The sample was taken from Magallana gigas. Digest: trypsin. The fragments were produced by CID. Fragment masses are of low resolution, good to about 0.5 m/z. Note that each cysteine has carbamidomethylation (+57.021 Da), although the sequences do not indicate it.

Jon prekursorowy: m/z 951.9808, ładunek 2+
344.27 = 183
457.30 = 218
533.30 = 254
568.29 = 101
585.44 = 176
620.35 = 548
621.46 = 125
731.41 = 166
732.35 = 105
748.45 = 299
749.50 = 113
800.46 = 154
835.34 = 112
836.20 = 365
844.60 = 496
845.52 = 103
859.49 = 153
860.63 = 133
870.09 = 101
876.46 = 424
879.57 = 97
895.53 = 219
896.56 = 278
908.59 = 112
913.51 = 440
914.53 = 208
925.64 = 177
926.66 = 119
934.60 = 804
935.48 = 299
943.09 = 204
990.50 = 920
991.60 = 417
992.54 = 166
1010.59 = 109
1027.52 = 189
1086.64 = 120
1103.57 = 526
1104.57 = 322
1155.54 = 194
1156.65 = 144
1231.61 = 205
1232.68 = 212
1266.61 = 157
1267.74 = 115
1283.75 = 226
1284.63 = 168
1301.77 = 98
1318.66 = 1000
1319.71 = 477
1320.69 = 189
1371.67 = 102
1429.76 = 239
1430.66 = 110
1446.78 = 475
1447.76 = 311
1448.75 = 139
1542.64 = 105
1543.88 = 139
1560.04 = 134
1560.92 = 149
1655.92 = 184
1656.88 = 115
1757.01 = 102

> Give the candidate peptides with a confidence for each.
SQQIQSQLNQQSGDITK
Match probability: 99%
Alternatives: -

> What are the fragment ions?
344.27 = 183 [b(3) or y(3)-NH3]
457.30 = 218 [b(4)]
533.30 = 254 [y(5)]
568.29 = 101 [b(5)-NH3]
585.44 = 176 [b(5)]
620.35 = 548 [y(6)]
621.46 = 125 [y(6) isotope]
731.41 = 166 [y(7)-NH3]
732.35 = 105 [?]
748.45 = 299 [y(7)]
749.50 = 113 [y(7) isotope]
800.46 = 154 [b(7)]
835.34 = 112 [?]
836.20 = 365 [?]
844.60 = 496 [y(15)^2]
845.52 = 103 [?]
859.49 = 153 [?]
860.63 = 133 [?]
870.09 = 101 [?]
876.46 = 424 [y(8)]
879.57 = 97 [?]
895.53 = 219 [b(8)-H2O]
896.56 = 278 [b(8)-NH3]
908.59 = 112 [y(16)^2]
913.51 = 440 [b(8)]
914.53 = 208 [b(8) isotope]
925.64 = 177 [?]
926.66 = 119 [?]
934.60 = 804 [?]
935.48 = 299 [?]
943.09 = 204 [p-H2O^2]
990.50 = 920 [y(9)]
991.60 = 417 [y(9) isotope]
992.54 = 166 [?]
1010.59 = 109 [b(9)-NH3]
1027.52 = 189 [b(9)]
1086.64 = 120 [?]
1103.57 = 526 [y(10)]
1104.57 = 322 [y(10) isotope]
1155.54 = 194 [b(10)]
1156.65 = 144 [b(10) isotope]
1231.61 = 205 [y(11)]
1232.68 = 212 [?]
1266.61 = 157 [b(11)-NH3]
1267.74 = 115 [b(11)-NH3 isotope]
1283.75 = 226 [b(11)]
1284.63 = 168 [b(11) isotope]
1301.77 = 98 [?]
1318.66 = 1000 [y(12)]
1319.71 = 477 [y(12) isotope]
1320.69 = 189 [?]
1371.67 = 102 [?]
1429.76 = 239 [y(13)-NH3]
1430.66 = 110 [y(13)-NH3 isotope]
1446.78 = 475 [y(13)]
1447.76 = 311 [y(13) isotope]
1448.75 = 139 [?]
1542.64 = 105 [b(14)]
1543.88 = 139 [?]
1560.04 = 134 [?]
1560.92 = 149 [?]
1655.92 = 184 [b(15)]
1656.88 = 115 [b(15) isotope]
1757.01 = 102 [b(16)]

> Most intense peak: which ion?
Identity of m/z 1318.66: y(12) - the last 12 residues (SQLNQQSGDITK), charge 1+.

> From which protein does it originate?
Uncharacterized protein (A0A8W8KMN9), residues 391 to 407.